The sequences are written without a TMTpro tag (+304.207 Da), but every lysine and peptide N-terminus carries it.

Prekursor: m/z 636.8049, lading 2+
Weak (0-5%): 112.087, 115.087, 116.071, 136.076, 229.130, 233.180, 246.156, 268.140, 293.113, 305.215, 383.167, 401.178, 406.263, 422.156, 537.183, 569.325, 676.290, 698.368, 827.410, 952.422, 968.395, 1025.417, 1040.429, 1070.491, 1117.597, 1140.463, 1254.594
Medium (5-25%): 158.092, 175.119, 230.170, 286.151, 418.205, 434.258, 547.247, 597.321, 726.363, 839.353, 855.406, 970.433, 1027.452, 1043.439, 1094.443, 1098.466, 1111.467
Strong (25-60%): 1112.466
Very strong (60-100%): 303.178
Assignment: EYEEDGAR
ID confidence: almost certain, 99%
Mods: only the fixed ones
Molecular formula: C47[13C]7H82N12[15N]2O21
Theoretical neutral mass: 1271.5955 Da
Precursor error: -0.2 ppm
Share of listed intensity explained: 72%
Protein: Alpha-centractin (Actr1a, P61164)
Position in protein: 362-369
Precursor neutral mass: 1271.595 Da
Residues whose order the peaks leave open: none
Identified fragments: 303.18 [y3], 175.12 [y1], 970.43 [b5], 839.35 [y7], 434.26 [b1], 418.21 [y4], 726.36 [b3], 547.25 [y5], 158.09 [y1-17], 597.32 [b2], 1027.45 [b6], 855.41 [b4], 286.15 [y3-17], 401.18 [y4-17], 229.13 [y2-17], 305.22 [tag ion], 406.26 [a1], 676.29 [y6], 293.11 [internal YE], 112.09 [immonium R-17], 827.41 [a4], 698.37 [a3], 569.33 [a2], 422.16 [internal YEE], 537.18 [internal YEED], 136.08 [immonium Y], 246.16 [y2], 952.42 [b5-18]

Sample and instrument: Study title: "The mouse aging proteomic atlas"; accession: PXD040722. The sample under study is from Mus musculus. Digest: trypsin. Recorded on Orbitrap Fusion Lumos.